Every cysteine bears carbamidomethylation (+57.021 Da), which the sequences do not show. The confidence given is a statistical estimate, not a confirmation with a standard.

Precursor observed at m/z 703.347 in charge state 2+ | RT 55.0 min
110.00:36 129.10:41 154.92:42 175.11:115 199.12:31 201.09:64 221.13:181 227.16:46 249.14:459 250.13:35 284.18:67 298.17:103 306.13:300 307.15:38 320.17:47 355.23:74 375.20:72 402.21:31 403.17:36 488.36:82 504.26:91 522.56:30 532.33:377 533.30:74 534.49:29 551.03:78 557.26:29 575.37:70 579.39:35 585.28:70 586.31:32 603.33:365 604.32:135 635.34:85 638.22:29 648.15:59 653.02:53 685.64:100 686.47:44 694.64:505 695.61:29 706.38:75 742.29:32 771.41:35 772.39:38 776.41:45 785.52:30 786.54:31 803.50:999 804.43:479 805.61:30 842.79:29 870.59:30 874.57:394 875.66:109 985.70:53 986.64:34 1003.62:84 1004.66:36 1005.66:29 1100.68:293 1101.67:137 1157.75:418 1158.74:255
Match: [-17.0265]-QHGPEAPAFLAER (0.99)
Mods: cyclisation to pyroglutamate on the N-terminus; Chemical formula: C63H92N18O19; From protein: Alveolin domain containing intermediate filament IMC9 (ALV6, S8EUK4); Location: 145-157
Fragment matches:
110.00 36 H immonium
129.10 41 ?
154.92 42 ?
175.11 115 y1
199.12 31 ?
201.09 64 ?
221.13 181 a2
227.16 46 ?
249.14 459 b2
250.13 35 ?
284.18 67 ?
298.17 103 ?
306.13 300 b3
307.15 38 ?
320.17 47 ?
355.23 74 ?
375.20 72 ?
402.21 31 ?
403.17 36 b4
488.36 82 y4
504.26 91 a5
522.56 30 ?
532.33 377 b5
533.30 74 b5 M+1
534.49 29 ?
551.03 78 y10(2+)
557.26 29 ?
575.37 70 a6
579.39 35 y11(2+)
585.28 70 b6-H2O
586.31 32 ?
603.33 365 b6
604.32 135 b6 M+1
635.34 85 y5
638.22 29 ?
648.15 59 ?
653.02 53 ?
685.64 100 ?
686.47 44 ?
694.64 505 prec-H2O(2+)
695.61 29 ?
706.38 75 y6
742.29 32 ?
771.41 35 b8
772.39 38 ?
776.41 45 ?
785.52 30 y7-H2O
786.54 31 y7-NH3
803.50 999 y7
804.43 479 y7 M+1
805.61 30 ?
842.79 29 ?
870.59 30 ?
874.57 394 y8
875.66 109 y8 M+1
985.70 53 ?
986.64 34 ?
1003.62 84 y9
1004.66 36 y9 M+1
1005.66 29 ?
1100.68 293 y10
1101.67 137 y10 M+1
1157.75 418 y11
1158.74 255 y11 M+1

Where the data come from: Taxonomy: Toxoplasma gondii. The proteins had been digested by trypsin. Spectra were acquired on Orbitrap Eclipse. Fragment masses are of low resolution, good to about 0.5 m/z.